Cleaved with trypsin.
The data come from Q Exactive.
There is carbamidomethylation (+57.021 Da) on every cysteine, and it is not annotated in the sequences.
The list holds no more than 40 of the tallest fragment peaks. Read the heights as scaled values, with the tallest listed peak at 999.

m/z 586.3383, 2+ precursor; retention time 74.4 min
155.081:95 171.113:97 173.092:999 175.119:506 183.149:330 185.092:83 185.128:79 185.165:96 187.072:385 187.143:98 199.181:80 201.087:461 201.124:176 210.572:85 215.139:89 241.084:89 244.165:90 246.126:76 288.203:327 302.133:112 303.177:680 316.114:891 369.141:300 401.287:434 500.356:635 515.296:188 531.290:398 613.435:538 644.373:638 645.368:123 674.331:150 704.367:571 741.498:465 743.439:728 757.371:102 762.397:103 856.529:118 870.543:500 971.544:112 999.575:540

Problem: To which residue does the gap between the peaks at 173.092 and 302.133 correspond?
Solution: For a gap of 129.041, the match is glutamate (E), with residue mass 129.043.

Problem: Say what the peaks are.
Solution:
173.092,b2
500.356,y4
999.575,y8
613.435,y5
175.119,y1
870.543,y7
741.498,y6
201.087,int AE
401.287,y3
288.203,y2
302.133,b3
155.081,b2-H2O

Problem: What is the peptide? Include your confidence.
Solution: TAEEQLVLIR, 99%

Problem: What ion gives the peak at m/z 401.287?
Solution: The ion y3 accounts for m/z 401.287: the last 3 residues (LIR), charge 1+.

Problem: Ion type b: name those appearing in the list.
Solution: b2 and b3.